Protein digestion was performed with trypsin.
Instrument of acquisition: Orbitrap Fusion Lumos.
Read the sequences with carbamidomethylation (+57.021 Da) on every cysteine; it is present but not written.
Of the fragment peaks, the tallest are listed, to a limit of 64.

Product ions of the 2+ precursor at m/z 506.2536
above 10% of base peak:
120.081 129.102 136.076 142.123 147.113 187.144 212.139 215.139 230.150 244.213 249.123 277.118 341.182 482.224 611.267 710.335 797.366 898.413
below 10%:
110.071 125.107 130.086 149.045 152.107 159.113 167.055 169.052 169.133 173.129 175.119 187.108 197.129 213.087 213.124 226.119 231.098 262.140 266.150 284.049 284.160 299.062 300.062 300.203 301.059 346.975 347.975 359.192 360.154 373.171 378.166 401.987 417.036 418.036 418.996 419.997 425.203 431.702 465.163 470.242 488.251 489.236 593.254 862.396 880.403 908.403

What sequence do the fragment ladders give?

The precursor m/z of 506.2536 at charge 2+ translates to a neutral mass of 1010.493 Da.

y series, C-terminal residue first, counted from water plus a proton (19.018):
y1 147.113: +128.095 = K
y2 262.140: +115.027 = D
y3 425.203: +163.063 = Y
y4 482.224: +57.021 = G
y5 611.267: +129.043 = E
y6 710.335: +99.068 = V
y7 797.366: +87.031 = S
y8 898.413: +101.047 = T
What is left from the last y ion to MH+: 113.09 = L/I

With a calculated mass of 1010.492 Da, LTSVEGYDK is the matched peptide. The steps do not tell L from I, so the letters chosen there are not shown by the ladders.

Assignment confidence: 99%
Identified fragments: 147.11 (y1), 262.14 (y2), 425.20 (y3), 482.22 (y4), 611.27 (y5), 710.34 (y6), 797.37 (y7), 898.41 (y8), 215.14 (b2), 129.10 (y1-H2O), 130.09 (y1-NH3), 593.25 (y5-H2O), 880.40 (y8-H2O), 197.13 (b2-H2O), 284.16 (b3-H2O), 187.14 (a2), 373.17 (int(SVEG)), 465.16 (int(EGYD)), 136.08 (immonium Y)